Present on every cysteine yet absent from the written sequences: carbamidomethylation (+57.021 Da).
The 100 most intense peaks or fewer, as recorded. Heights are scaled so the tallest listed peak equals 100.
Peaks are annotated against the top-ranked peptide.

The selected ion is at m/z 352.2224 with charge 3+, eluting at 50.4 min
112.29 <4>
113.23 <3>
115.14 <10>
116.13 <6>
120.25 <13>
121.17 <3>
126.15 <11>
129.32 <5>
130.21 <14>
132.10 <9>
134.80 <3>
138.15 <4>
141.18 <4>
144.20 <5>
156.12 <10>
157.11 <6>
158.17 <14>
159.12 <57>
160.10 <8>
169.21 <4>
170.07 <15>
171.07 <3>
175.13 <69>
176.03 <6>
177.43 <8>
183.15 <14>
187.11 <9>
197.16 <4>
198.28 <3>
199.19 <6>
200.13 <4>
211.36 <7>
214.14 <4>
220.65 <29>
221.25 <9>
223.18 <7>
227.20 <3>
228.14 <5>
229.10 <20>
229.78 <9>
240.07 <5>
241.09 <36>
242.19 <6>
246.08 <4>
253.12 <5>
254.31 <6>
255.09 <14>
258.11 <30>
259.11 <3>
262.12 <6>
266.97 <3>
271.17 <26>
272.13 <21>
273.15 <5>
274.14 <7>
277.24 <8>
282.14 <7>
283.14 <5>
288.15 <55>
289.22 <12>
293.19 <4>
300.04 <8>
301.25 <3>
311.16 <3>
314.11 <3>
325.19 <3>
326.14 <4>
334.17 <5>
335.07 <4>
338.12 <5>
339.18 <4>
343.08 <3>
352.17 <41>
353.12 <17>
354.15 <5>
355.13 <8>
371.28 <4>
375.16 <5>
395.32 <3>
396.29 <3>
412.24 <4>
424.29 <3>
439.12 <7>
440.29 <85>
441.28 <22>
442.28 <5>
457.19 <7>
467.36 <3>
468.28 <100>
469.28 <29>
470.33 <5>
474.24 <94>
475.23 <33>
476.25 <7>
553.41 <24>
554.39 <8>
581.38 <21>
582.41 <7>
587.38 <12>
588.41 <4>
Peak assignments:
m/z 159.12: W immonium
m/z 175.13: y1
m/z 241.09: b2-NH3
m/z 258.11: b2
m/z 271.17: y2-NH3
m/z 288.15: y2
m/z 355.13: b3
m/z 468.28: b4
m/z 469.28: b4 13C
m/z 474.24: y3
m/z 475.23: y3 13C
m/z 581.38: b5
m/z 582.41: b5 13C
m/z 587.38: y4
m/z 588.41: y4 13C
Suggested sequence: TRPLLWLR (prob. 99%)
Formula: C50H83N15O10; Theoretical neutral mass: 1053.6447 Da; Mass error: +0.6 ppm; Intensity explained: 44%; Cleavages seen: 6 of 7; Order taken from the database: T1-R2

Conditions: Origin (species): Methylorubrum extorquens PA1. The sample: strain: PA1; material: bacterial cells. The digesting enzyme was trypsin. Instrument and fragmentation method: Orbitrap Fusion, HCD. Fragments were measured at unit resolution, so match them within 0.5 m/z.